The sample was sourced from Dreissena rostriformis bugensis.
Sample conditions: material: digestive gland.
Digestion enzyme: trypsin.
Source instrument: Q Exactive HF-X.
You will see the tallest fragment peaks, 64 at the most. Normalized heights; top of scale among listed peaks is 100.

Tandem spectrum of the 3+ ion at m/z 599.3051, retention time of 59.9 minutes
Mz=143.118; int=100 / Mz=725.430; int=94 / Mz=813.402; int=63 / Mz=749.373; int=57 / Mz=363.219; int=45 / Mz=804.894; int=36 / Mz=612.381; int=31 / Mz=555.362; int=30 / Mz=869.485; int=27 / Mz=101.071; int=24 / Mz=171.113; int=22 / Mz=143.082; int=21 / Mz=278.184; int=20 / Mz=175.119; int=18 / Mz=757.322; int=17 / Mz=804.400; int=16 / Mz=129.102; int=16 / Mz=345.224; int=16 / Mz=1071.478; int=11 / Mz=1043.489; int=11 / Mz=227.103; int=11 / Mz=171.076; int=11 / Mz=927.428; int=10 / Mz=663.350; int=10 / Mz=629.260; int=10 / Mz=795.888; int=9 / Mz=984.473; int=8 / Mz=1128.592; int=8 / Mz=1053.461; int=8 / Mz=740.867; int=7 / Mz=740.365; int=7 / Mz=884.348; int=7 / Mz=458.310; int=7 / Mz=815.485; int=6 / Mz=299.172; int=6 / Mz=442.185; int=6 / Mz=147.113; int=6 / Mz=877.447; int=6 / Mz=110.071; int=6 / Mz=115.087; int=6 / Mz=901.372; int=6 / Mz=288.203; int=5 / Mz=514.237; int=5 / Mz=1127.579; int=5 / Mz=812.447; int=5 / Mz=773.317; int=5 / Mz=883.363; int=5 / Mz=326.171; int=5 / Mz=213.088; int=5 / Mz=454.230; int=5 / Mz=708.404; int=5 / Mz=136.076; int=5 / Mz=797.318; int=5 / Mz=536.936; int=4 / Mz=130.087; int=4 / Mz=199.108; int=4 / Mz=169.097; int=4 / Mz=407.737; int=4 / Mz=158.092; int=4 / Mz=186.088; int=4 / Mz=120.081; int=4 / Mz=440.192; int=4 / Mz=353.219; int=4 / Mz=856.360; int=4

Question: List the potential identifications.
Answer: GIQGDRGQDGSP(+15.99)GPLGLR - probable, 90%

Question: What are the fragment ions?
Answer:
- 175.119: y1
- 288.203: y2
- 345.224: y3
- 458.310: y4
- 555.362: y5
- 278.184: y5++
- 612.381: y6
- 725.430: y7
- 363.219: y7++
- 869.485: y9
- 663.350: y13++
- 749.373: y15++
- 813.402: y16++
- 171.113: b2
- 299.172: b3
- 927.428: b9
- 1071.478: b11
- 158.092: y1-NH3
- 708.404: y7-NH3
- 740.365: y15-H2O++
- 740.867: y15-NH3++
- 804.400: y16-H2O++
- 804.894: y16-NH3++
- 1053.461: b11-H2O
- 143.118: a2
- 1043.489: a11
- 143.082: P(+15.99)G-CO internal
- 171.076: P(+15.99)G internal
- 186.088: QG internal
- 101.071: Q immonium

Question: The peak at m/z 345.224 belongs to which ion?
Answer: m/z 345.224 = y3; the last 3 residues (GLR), charge 1+.

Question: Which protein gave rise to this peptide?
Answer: Fibrillar collagen NC1 domain-containing protein (DPMN_080192, A0A9D3YQE2, Dreissena polymorpha), residues 186 to 203.

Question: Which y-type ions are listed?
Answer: y1, y2, y3, y4, y5, y6, y7, y9, y13, y15 and y16.